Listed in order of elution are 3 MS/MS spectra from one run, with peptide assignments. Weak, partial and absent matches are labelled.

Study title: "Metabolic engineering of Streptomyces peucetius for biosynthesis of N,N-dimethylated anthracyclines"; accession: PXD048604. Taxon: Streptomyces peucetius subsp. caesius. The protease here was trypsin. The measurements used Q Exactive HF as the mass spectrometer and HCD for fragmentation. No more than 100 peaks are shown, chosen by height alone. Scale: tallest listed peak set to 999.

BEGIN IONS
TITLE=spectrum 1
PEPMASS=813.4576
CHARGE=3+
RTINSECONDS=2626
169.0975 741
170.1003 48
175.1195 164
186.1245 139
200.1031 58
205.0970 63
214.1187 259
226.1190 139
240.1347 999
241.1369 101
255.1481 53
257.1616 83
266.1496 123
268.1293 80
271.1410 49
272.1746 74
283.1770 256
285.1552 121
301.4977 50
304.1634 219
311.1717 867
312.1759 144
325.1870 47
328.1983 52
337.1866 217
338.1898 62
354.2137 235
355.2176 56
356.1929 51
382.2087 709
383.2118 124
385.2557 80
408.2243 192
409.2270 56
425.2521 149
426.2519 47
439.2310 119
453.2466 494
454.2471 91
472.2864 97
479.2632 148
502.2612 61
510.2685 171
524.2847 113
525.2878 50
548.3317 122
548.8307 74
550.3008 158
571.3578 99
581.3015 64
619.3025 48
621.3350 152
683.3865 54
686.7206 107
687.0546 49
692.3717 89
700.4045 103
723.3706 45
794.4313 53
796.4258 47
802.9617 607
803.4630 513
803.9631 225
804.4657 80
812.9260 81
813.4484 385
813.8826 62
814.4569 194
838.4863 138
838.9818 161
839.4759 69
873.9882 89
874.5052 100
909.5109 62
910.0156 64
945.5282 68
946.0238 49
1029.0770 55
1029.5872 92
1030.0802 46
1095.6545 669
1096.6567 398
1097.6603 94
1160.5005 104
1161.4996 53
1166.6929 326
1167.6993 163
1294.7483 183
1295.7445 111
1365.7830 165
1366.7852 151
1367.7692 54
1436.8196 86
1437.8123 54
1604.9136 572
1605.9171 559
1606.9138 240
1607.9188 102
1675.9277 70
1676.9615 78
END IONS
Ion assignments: 175.1195 [y1+], 385.2557 [y3+], 472.2864 [y4+], 571.3578 [y5+], 700.4045 [y6+], 1095.6545 [y9+], 548.3317 [y9++], 1166.6929 [y10+], 1294.7483 [y11+], 1365.7830 [y12+], 683.3865 [y12++], 1436.8196 [y13+], 1604.9136 [y15+], 802.9617 [y15++], 1675.9277 [y16+], 838.4863 [y16++], 873.9882 [y17++], 909.5109 [y18++], 1029.0770 [y21++], 214.1187 [b3+], 311.1717 [b4+], 382.2087 [b5+], 479.2632 [b6+], 550.3008 [b7+], 621.3350 [b8+], 692.3717 [b9+], 186.1245 [a3+], 283.1770 [a4+], 354.2137 [a5+], 169.0975 [internal-AP], 200.1031 [internal-AQ], 240.1347 [internal-AAP], 266.1496 [internal-PAP], 271.1410 [internal-AAQ], 285.1552 [internal-AAAA], 337.1866 [internal-APAP], 408.2243 [internal-PAPAA], 439.2310 [internal-PAAAQ], 453.2466 [internal-PAAAAA], 510.2685 [internal-PAAAQA], 170.1003 [internal-AP M+1], 241.1369 [internal-AAP M+1], 312.1759 [b4+ M+1], 338.1898 [internal-APAP M+1], 355.2176 [a5+ M+1], 383.2118 [b5+ M+1], 409.2270 [internal-PAPAA M+1], 454.2471 [internal-PAAAAA M+1], 548.8307 [y9++ M+1], 803.4630 [y15++ M+1], 803.9631 [y15++ M+2], 804.4657 [y15++ M+3], 838.9818 [y16++ M+1], 839.4759 [y16++ M+2], 910.0156 [y18++ M+1], 1029.5872 [y21++ M+1], 1030.0802 [y21++ M+2], 1096.6567 [y9+ M+1], 1097.6603 [y9+ M+2], 1167.6993 [y10+ M+1], 1295.7445 [y11+ M+1], 1366.7852 [y12+ M+1], 1437.8123 [y13+ M+1], 1605.9171 [y15+ M+1], 1606.9138 [y15+ M+2], 1607.9188 [y15+ M+3]
Assignment: AAAPAPAAAAAPAAAQAPK[Carbamidomethyl]LEVSPLR
Match probability: 0.70
Competing matches: something else (0.30)

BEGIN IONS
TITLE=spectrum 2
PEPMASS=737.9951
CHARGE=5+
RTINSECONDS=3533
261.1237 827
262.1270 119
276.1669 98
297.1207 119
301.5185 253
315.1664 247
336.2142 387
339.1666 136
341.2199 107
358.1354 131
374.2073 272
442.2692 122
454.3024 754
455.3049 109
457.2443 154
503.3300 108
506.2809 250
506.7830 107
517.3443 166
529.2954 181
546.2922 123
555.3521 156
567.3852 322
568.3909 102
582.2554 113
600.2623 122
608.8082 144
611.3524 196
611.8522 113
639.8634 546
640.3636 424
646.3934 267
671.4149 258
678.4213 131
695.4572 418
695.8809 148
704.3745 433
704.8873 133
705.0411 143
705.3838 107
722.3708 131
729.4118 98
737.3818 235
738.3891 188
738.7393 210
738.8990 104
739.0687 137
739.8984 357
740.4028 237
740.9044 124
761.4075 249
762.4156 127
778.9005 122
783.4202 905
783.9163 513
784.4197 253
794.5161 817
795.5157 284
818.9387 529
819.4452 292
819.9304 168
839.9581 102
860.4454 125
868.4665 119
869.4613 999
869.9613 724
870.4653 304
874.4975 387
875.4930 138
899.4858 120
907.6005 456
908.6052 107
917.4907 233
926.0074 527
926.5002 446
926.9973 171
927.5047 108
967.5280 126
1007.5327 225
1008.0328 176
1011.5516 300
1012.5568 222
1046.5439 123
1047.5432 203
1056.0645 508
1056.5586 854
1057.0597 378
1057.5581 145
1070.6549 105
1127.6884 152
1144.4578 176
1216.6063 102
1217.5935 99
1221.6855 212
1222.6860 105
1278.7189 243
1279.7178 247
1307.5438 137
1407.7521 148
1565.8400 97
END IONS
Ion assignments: 276.1669 [y2+], 517.3443 [y4+], 646.3934 [y5+], 761.4075 [y6+], 874.4975 [y7+], 1011.5516 [y8+], 506.2809 [y8++], 1221.6855 [y10+], 611.3524 [y10++], 1278.7189 [y11+], 639.8634 [y11++], 1407.7521 [y12+], 704.3745 [y12++], 739.8984 [y13++], 1565.8400 [y14+], 783.4202 [y14++], 818.9387 [y15++], 546.2922 [y15+++], 869.4613 [y16++], 926.0074 [y17++], 1007.5327 [y18++], 1056.0645 [y19++], 442.2692 [b4+], 555.3521 [b5+], 729.4118 [b7+], 917.4907 [b9+], 1046.5439 [b10+], 695.8809 [y12-NH3++], 860.4454 [y16-H2O++], 1047.5432 [y19-NH3++], 899.4858 [b9-H2O+], 1216.6063 [b12-H2O+], 1217.5935 [b12-NH3+], 608.8082 [b12-H2O++], 722.3708 [b14-H2O++], 778.9005 [b15-H2O++], 261.1237 [internal-PY], 315.1664 [internal-SIN], 341.2199 [internal-INL], 374.2073 [internal-LPY], 262.1270 [internal-PY M+1], 506.7830 [y8++ M+1], 611.8522 [y10++ M+1], 640.3636 [y11++ M+1], 740.4028 [y13++ M+1], 740.9044 [y13++ M+2], 762.4156 [y6+ M+1], 783.9163 [y14++ M+1], 784.4197 [y14++ M+2], 819.4452 [y15++ M+1], 869.9613 [y16++ M+1], 870.4653 [y16++ M+2], 875.4930 [y7+ M+1], 1008.0328 [y18++ M+1], 1012.5568 [y8+ M+1], 1056.5586 [y19++ M+1], 1057.0597 [y19++ M+2], 1057.5581 [y19++ M+3], 1222.6860 [y10+ M+1], 1279.7178 [y11+ M+1]
Assignment: AKIELSSSTETSINLPYITASAEGPLHLDEKLTR via the M+1 peak
Match probability: 0.95
Competing matches: none
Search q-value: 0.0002
Protein: Chaperone protein DnaK (dnaK, A0ABY6IB50)
Protein positions: 239-272
Protein's organism: Streptomyces peucetius

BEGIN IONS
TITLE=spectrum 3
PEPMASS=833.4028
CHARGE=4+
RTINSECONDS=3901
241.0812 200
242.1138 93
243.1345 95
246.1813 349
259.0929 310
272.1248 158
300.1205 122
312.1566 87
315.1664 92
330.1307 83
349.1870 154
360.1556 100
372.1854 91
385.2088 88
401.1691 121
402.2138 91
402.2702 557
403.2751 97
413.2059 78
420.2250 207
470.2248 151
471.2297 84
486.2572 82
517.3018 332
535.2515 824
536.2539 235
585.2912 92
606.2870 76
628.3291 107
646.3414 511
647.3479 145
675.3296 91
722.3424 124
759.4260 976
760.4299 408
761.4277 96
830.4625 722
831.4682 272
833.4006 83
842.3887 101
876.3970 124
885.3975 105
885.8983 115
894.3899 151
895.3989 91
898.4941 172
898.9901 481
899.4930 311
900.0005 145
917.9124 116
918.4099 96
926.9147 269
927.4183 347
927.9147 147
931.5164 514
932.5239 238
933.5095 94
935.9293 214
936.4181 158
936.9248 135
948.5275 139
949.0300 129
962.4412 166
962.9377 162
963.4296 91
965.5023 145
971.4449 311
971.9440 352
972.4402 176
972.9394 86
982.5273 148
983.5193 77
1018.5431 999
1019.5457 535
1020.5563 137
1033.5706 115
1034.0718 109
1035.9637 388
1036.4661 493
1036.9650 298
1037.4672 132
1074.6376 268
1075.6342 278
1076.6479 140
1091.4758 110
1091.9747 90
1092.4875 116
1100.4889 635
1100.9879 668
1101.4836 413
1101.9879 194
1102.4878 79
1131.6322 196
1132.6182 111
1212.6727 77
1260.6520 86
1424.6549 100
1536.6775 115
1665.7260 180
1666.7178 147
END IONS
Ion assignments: 246.1813 [y2+], 402.2702 [y4+], 517.3018 [y5+], 646.3414 [y6+], 759.4260 [y7+], 830.4625 [y8+], 931.5164 [y9+], 1018.5431 [y10+], 1131.6322 [y11+], 1260.6520 [y12+], 349.1870 [b3+], 420.2250 [b4+], 535.2515 [b5+], 894.3899 [b8+], 1424.6549 [b12+], 885.3975 [b17++], 935.9293 [b18++], 971.4449 [b19++], 1035.9637 [b20++], 1100.4889 [b21++], 628.3291 [y6-H2O+], 315.1664 [y6-NH3++], 402.2138 [b4-H2O+], 876.3970 [b8-H2O+], 1665.7260 [b16-NH3+], 926.9147 [b18-H2O++], 927.4183 [b18-NH3++], 962.4412 [b19-H2O++], 1091.4758 [b21-H2O++], 833.4006 [precursor++++], 241.0812 [internal-EE-H2O], 243.1345 [internal-EI], 259.0929 [internal-EE], 272.1248 [internal-N[Deamidated]GV], 330.1307 [internal-AEE], 360.1556 [internal-DPF], 372.1854 [internal-GKAD], 401.1691 [internal-EN[Deamidated]GV], 403.2751 [y4+ M+1], 536.2539 [b5+ M+1], 647.3479 [y6+ M+1], 760.4299 [y7+ M+1], 761.4277 [y7+ M+2], 831.4682 [y8+ M+1], 885.8983 [b17++ M+1], 895.3989 [b8+ M+1], 927.9147 [b18-NH3++ M+1], 932.5239 [y9+ M+1], 962.9377 [b19-H2O++ M+1], 971.9440 [b19++ M+1], 972.4402 [b19++ M+2], 972.9394 [b19++ M+3], 1019.5457 [y10+ M+1], 1020.5563 [y10+ M+2], 1036.4661 [b20++ M+1], 1036.9650 [b20++ M+2], 1037.4672 [b20++ M+3], 1091.9747 [b21-H2O++ M+1], 1100.9879 [b21++ M+1], 1101.4836 [b21++ M+2], 1101.9879 [b21++ M+3], 1666.7178 [b16-NH3+ M+1]
Assignment: YGKADPFDFVFHGGSGSTAEEISTALEN[Deamidated]GVVK
Match probability: 0.99
Competing matches: none
Precursor error: +2.8 ppm
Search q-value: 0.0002
Protein: Fructose-bisphosphate aldolase (fbaA, A0ABY6I8X1)
Protein positions: 238-269
Protein's organism: Streptomyces peucetius